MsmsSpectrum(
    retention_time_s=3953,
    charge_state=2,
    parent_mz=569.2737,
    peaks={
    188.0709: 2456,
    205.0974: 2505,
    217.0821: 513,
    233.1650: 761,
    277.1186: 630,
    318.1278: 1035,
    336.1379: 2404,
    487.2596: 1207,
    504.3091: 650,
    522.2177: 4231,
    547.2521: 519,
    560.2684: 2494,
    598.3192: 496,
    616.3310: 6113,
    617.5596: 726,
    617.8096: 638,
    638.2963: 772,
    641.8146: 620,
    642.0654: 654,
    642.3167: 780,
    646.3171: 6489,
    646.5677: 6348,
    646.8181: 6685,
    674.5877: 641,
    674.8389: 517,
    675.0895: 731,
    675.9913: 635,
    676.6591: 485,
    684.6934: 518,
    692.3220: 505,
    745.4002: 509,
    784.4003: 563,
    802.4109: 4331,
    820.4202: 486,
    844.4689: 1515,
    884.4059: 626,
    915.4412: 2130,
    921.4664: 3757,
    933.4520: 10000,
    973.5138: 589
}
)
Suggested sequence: SETKGIWMW - 0.99
Mods: none
Theoretical neutral mass: 1136.5325 Da
Precursor mass error: +0.3 ppm
Backbone bonds with an ion: 6 of 8
Fragment annotation: b8 (933.45), b6 (616.33), b7 (802.41), y3 (522.22), y7 (921.47), y1 (205.10), precursor-18^2+ (560.27), y2 (336.14), b8-18 (915.44), b3 (318.13), b7-18 (784.40), b2 (217.08), y5 (692.32), b6-18 (598.32), y6 (820.42)

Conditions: The sample originates from Homo sapiens. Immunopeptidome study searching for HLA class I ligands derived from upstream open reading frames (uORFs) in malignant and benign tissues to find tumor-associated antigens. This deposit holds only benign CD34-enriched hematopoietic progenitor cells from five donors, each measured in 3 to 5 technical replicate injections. Sample conditions: material: CD34-enriched hematopoietic progenitor cells from mobilized blood; clinical group: benign (no hematological malignancy); extract: HLA class I peptides (W6/32 immunoaffinity); method: nano-LC-MS/MS, Orbitrap Fusion Lumos, CID, positive. Protease treatment was omitted before the peptides were measured. The technique used to fragment the peptides was CID.